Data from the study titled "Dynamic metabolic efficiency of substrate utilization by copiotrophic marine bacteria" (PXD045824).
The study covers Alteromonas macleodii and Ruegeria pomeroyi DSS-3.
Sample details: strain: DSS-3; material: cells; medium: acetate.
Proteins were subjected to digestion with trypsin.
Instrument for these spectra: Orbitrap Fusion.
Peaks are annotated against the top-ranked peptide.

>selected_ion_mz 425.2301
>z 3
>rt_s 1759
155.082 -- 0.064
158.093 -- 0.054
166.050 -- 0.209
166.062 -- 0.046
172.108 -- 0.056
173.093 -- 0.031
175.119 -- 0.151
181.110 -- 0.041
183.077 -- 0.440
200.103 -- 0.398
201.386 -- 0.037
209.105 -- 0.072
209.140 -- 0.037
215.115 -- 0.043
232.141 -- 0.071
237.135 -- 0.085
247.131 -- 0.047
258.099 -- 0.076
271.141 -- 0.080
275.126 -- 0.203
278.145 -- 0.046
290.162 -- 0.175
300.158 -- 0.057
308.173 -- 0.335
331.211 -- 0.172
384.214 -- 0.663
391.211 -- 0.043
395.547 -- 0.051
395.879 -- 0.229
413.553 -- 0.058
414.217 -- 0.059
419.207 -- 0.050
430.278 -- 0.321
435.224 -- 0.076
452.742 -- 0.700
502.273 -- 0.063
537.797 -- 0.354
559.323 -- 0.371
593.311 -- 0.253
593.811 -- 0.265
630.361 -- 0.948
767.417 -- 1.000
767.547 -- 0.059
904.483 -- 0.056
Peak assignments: {"y(1) +R": 175.119, "y(2) +G": 232.141, "y(3) +V": 331.211, "y(4) +V": 430.278, "y(5) +E": 559.323, "y(6) +A": 630.361, "y(7) +H": 767.417, "y(7)++": 384.214, "y(8) +H": 904.483, "y(8)++": 452.742, "y(9)++ +V": 502.273, "y(10)++ +A": 537.797, "b(2) +AQ": 200.103, "b(3) +A": 271.141, "y(1)-NH3": 158.093, "y(2)-NH3": 215.115, "y(11)-NH3++": 593.311, "b(2)-NH3": 183.077, "a(2)": 172.108, "int. HA-CO": 181.110, "int. HA": 209.105, "int. VH-CO": 209.140, "int. VH": 237.135, "int. HH-CO": 247.131, "int. HH": 275.126, "int. AEV": 300.158, "int. AVH": 308.173, "y(11)-NH3++ isotope": 593.811}
Best candidate: AQAVHHAEVVGR
Confidence in the match: 0.99
Modified residues: none
Calculated monoisotopic mass: 1272.6687 Da
Matched intensity: 85%
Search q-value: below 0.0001
From protein: Glutamyl-tRNA synthetase (SPOA0324, Q5LKQ7)
Order taken from the database: A1-Q2